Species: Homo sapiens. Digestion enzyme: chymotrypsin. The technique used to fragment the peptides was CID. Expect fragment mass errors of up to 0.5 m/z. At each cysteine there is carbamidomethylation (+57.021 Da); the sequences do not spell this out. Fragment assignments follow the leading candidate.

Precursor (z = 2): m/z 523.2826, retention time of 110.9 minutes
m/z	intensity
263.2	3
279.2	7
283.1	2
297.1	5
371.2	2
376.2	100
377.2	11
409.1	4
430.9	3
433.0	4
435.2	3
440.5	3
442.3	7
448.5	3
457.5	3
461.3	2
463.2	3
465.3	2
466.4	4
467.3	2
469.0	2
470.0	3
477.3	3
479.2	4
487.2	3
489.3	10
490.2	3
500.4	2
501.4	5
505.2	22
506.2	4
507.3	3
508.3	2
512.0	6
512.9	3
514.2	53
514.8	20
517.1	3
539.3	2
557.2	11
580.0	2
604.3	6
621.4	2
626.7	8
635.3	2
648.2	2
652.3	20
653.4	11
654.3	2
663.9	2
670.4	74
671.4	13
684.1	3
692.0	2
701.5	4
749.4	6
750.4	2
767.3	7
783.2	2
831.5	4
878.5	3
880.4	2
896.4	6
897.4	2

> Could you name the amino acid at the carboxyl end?
Tyrosine (Y).

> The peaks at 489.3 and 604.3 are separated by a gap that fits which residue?
They sit 115.0 apart, and that matches aspartate (D) (residue mass 115.0).

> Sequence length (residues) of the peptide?
Residue count: 9.

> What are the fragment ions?
279.2 y2, 376.2 y3, 377.2 y3 13C, 442.3 b4, 489.3 y4, 490.2 y4 13C, 514.2 precursor-H2O^2+, 539.3 b5-H2O, 557.2 b5, 604.3 y5, 652.3 b6-H2O, 670.4 b6, 671.4 b6 13C, 749.4 b7-H2O, 767.3 b7, 831.5 y7

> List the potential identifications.
TINLDLPPY (confidence 99%)

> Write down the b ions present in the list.
b4, b5, b6 and b7.

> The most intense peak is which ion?
m/z 376.2 represents y3, namely the last 3 residues (PPY), charge 1+.

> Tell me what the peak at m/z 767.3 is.
Ion: b7. m/z: 767.3. Corresponds to the first 7 residues (TINLDLP), charge 1+.

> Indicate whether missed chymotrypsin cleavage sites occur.
The missed-cleavage count is 1, with no cut after L4.